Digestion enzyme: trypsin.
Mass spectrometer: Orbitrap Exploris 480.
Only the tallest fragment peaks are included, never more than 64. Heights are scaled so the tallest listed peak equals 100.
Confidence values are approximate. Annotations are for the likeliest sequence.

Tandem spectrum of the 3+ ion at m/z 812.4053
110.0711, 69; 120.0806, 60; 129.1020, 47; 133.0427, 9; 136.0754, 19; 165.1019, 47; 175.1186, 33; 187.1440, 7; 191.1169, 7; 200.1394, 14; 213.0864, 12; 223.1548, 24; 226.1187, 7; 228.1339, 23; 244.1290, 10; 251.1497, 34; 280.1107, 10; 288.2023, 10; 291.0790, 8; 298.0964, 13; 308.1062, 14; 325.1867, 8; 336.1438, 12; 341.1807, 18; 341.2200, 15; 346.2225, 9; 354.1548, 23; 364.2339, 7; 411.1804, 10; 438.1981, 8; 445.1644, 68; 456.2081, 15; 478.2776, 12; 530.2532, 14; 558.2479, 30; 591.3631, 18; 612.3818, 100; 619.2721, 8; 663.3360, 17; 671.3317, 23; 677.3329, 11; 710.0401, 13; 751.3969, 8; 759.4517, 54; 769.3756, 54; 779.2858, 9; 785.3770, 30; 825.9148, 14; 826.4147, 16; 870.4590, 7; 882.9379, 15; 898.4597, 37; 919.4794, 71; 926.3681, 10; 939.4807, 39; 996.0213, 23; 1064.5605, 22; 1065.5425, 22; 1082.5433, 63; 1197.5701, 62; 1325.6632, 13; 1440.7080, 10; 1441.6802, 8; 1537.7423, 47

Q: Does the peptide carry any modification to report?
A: Yes. On the peptide: carbamidomethylation on C2 and carbamidomethylation on C13.

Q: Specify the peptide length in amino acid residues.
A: The peptide is 19 residues long.

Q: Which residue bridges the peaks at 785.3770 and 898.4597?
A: Gap of 113.0827 observed, consistent with residue mass 113.0841 for leucine or isoleucine (L/I).

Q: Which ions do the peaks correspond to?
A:
mz,ion
175.12,y1 +R
288.20,y2 +L
612.38,y5 +PNI
759.45,y6 +F
919.48,y7 +C(+57.02)
1082.54,y8 +Y
1197.57,y9 +D
1325.66,y10 +K
663.34,y10++
1537.74,y12 +PD
769.38,y12++
825.91,y13++ +L
882.94,y14++ +N
939.48,y15++ +L
996.02,y16++ +L
1064.56,y17++ +H
710.04,y17+++
308.11,b2 +FC(+57.02)
445.16,b3 +H
558.25,b4 +L
671.33,b5 +L
785.38,b6 +N
898.46,b7 +L
677.33,b11++
280.11,a2
530.25,a4
870.46,a7
200.14,internal LN-CO
213.09,internal PD
223.15,internal HL-CO
228.13,internal LN
244.13,internal DK
251.15,internal HL
298.10,internal C(+57.02)H
325.19,internal NLP
341.18,internal PDK
341.22,internal LLN
364.23,internal HLL
411.18,internal C(+57.02)HL
456.21,internal PDKD
478.28,internal HLLN
619.27,internal PDKDY
110.07,Imm-H
120.08,Imm-F
133.04,Imm-C(cam)
136.08,Imm-Y
826.41,y13++ M+1

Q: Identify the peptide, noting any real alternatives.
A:
  FC(+57.02)HLLNLPDKDYC(+57.02)FPNILR (99%)